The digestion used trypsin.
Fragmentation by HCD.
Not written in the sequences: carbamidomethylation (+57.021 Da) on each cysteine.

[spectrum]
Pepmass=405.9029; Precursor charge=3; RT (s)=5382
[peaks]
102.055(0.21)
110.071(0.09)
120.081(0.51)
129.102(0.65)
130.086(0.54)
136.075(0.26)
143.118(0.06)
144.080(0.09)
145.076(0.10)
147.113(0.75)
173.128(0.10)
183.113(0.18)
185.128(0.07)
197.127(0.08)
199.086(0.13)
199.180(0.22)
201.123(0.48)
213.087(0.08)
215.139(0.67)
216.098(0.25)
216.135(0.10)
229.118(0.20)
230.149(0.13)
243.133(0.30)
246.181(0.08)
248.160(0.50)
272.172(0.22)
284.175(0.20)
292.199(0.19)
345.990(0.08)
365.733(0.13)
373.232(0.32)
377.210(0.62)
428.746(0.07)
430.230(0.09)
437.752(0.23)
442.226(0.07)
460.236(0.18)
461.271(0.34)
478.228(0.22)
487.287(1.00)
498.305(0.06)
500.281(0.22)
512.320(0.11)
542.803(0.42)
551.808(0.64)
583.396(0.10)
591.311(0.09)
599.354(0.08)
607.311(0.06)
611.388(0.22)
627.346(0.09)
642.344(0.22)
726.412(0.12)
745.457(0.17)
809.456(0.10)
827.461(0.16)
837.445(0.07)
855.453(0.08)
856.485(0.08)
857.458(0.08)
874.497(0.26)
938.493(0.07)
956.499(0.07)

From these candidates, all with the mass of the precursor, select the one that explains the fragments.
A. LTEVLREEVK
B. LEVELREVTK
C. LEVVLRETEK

Answer B: LEVELREVTK.

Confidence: 99%
Explained peaks: imm E 102.06; y1-H2O 129.10; y1-NH3 130.09; y1 147.11; int(VT-CO) 173.13; int(VT-H2O) 183.11; int(VT) 201.12; a2 215.14; int(EV) 229.12; y2-H2O 230.15; b2 243.13; y2 248.16; y6++ 373.23; y7-H2O++ 428.75; y7++ 437.75; y8++ 487.29; int(VELR) 498.31; y9-H2O++ 542.80; y9++ 551.81; y6 745.46; y7-H2O 856.49; y7 874.50